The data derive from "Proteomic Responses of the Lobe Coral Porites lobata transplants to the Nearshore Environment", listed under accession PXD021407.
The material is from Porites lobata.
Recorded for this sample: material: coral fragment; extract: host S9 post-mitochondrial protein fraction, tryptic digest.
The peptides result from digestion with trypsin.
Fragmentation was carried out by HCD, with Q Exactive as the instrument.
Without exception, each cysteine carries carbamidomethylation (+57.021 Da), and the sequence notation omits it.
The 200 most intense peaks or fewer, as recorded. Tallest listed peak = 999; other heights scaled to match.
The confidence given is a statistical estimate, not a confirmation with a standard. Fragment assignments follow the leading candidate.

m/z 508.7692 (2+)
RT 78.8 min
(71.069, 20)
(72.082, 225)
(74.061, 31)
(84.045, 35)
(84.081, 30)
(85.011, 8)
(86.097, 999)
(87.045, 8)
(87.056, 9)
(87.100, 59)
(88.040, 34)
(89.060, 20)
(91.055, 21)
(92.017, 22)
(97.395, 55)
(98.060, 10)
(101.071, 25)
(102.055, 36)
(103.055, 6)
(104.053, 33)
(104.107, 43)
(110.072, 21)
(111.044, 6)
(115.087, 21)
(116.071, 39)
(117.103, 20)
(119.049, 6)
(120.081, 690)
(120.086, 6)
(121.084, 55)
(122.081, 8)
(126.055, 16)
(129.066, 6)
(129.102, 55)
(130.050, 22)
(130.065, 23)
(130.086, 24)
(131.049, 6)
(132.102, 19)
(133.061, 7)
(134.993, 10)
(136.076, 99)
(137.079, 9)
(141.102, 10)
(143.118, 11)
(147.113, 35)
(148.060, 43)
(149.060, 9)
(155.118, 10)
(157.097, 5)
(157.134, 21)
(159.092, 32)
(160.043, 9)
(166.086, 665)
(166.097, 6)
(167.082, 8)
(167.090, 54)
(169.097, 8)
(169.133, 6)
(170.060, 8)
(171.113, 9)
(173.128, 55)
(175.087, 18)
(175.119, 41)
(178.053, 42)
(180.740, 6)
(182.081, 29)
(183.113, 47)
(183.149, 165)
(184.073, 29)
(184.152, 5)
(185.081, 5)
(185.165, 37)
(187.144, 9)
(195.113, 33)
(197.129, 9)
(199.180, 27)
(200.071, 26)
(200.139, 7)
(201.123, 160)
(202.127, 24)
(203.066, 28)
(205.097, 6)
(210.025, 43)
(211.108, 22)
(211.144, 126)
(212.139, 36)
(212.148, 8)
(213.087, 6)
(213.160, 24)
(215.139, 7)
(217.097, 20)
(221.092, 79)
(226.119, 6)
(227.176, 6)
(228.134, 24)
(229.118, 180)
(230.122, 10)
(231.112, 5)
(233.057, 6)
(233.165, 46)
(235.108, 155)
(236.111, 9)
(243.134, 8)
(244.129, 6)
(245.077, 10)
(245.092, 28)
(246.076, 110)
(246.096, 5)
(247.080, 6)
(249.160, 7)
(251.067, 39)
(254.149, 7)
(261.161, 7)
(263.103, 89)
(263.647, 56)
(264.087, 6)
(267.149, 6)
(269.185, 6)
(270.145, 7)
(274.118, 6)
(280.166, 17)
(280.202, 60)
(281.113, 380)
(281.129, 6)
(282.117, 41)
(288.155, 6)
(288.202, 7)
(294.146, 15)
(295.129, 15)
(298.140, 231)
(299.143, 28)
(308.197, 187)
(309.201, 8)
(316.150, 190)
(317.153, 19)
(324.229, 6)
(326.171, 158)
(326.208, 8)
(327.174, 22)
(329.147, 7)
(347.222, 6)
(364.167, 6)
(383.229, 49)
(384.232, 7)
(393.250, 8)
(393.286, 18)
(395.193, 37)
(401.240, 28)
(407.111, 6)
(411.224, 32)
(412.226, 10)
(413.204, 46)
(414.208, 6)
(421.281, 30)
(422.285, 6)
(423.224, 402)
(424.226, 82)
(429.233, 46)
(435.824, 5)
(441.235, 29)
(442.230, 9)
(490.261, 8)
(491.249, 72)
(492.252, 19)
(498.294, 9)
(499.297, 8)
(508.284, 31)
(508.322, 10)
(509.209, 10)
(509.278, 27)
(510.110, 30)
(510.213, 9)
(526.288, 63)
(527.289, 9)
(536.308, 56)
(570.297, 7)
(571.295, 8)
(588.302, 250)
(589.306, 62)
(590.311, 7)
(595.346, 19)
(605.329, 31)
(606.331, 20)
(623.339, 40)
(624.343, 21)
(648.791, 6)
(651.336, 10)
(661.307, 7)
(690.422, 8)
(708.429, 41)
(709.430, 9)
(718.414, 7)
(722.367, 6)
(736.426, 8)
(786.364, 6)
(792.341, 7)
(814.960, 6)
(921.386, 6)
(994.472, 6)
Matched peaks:
- 166.086: y1 +F
- 281.113: y2 +D
- 491.249: y4 +PI
- 588.302: y5 +P
- 229.118: b2 +ID
- 316.150: b3 +S
- 429.233: b4 +L
- 526.288: b5 +P
- 623.339: b6 +P
- 736.426: b7 +I
- 263.103: y2-H2O
- 570.297: y5-H2O
- 211.108: b2-H2O
- 298.140: b3-H2O
- 411.224: b4-H2O
- 605.329: b6-H2O
- 718.414: b7-H2O
- 201.123: a2
- 288.155: a3
- 401.240: a4
- 498.294: a5
- 595.346: a6
- 708.429: a7
- 183.149: LP-CO internal
- 195.113: PP internal
- 203.066: DS internal
- 211.144: LP internal
- 308.197: LPP internal
- 326.171: PID internal
- 413.204: DSLP internal
- 421.281: LPPI internal
- 423.224: PPID internal
- 86.097: imm(L/I)
- 88.040: imm(D)
- 120.081: imm(F)
- 87.100: imm(L/I) M+1
- 121.084: imm(F) M+1
- 167.090: y1 M+1
- 184.152: LP-CO internal M+1
- 202.127: a2 M+1
- 212.148: LP internal M+1
- 230.122: b2 M+1
- 282.117: y2 M+1
- 299.143: b3-H2O M+1
- 309.201: LPP internal M+1
- 317.153: b3 M+1
- 327.174: PID internal M+1
- 412.226: b4-H2O M+1
- 414.208: DSLP internal M+1
- 422.285: LPPI internal M+1
- 424.226: PPID internal M+1
- 492.252: y4 M+1
- 527.289: b5 M+1
- 589.306: y5 M+1
- 590.311: y5 M+2
- 606.331: b6-H2O M+1
- 624.343: b6 M+1
- 709.430: a7 M+1
Sequence: IDSLPPIDF - firm, 99%
Modified residues: none
Monoisotopic mass: 1015.5226 Da
Explained intensity: 66%
Bond coverage: 7 of 8
Protein match: Peptidase A1 domain-containing protein (PLOB_00036041, A0ABN8P3T6)
Position in protein: 307-315
Precursor neutral mass: 1015.524 Da
Peptide ends: one end was not made by the enzyme